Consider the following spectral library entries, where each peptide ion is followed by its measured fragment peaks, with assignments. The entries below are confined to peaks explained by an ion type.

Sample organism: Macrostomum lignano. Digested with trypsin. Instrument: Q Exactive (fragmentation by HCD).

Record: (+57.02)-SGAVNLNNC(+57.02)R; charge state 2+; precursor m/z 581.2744
101.071 -- 9 [GA-CO internal] / 117.066 -- 29 [a1+] / 129.066 -- 10 [GA internal] /
133.043 -- 5 [immonium C(cam)] / 143.118 -- 10 [AV-CO internal] / 158.092 -- 4 [y1-NH3+] /
171.113 -- 4 [AV internal] / 174.087 -- 9 [a2+] / 175.119 -- 22 [y1+] /
184.072 -- 36 [b2-H2O+] / 200.139 -- 5 [NL-CO internal] / 202.082 -- 100 [b2+] /
214.118 -- 7 [VN internal] / 228.134 -- 6 [NL internal] / 245.124 -- 28 [a3+] /
273.119 -- 51 [b3+] / 285.155 -- 5 [AVN internal] / 318.122 -- 4 [y2-NH3+] /
335.149 -- 6 [y2+] / 344.192 -- 5 [a4+] / 372.187 -- 7 [b4+] /
432.166 -- 5 [y3-NH3+] / 449.192 -- 10 [y3+] / 546.208 -- 7 [y4-NH3+] /
563.235 -- 34 [y4+] / 676.319 -- 27 [y5+] / 773.335 -- 13 [y6-NH3+] /
790.361 -- 75 [y6+] / 872.403 -- 5 [y7-NH3+] / 889.430 -- 36 [y7+] /
960.467 -- 20 [y8+] / 1017.489 -- 11 [y9+]
Est. probability: 0.90

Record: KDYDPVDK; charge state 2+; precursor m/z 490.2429
101.108 -- 3 [a1+] / 129.102 -- 100 [y1-H2O+] / 130.086 -- 34 [y1-NH3+] /
136.076 -- 18 [immonium Y] / 147.113 -- 40 [y1+] / 169.134 -- 13 [PV-CO internal] /
185.092 -- 14 [DP-CO internal] / 197.129 -- 11 [PV internal] / 213.087 -- 10 [DP internal] /
226.119 -- 22 [b2-H2O+] / 227.103 -- 16 [b2-NH3+] / 244.130 -- 19 [b2+] /
251.102 -- 5 [DY-CO internal] / 262.140 -- 73 [y2+] / 279.098 -- 5 [DY internal] /
312.155 -- 31 [DPV internal] / 361.209 -- 3 [y3+] / 390.165 -- 3 [b3-NH3+] /
394.125 -- 7 [DYD internal] / 407.191 -- 6 [b3+] / 440.250 -- 7 [y4-H2O+] /
458.261 -- 93 [y4+] / 481.728 -- 8 [prec-NH3++] / 504.210 -- 3 [b4-H2O+] /
505.194 -- 17 [b4-NH3+] / 522.220 -- 37 [b4+] / 573.288 -- 8 [y5+] /
718.336 -- 9 [b6+] / 736.353 -- 21 [y6+] / 833.367 -- 7 [b7+] /
851.379 -- 36 [y7+]
Est. probability: 0.99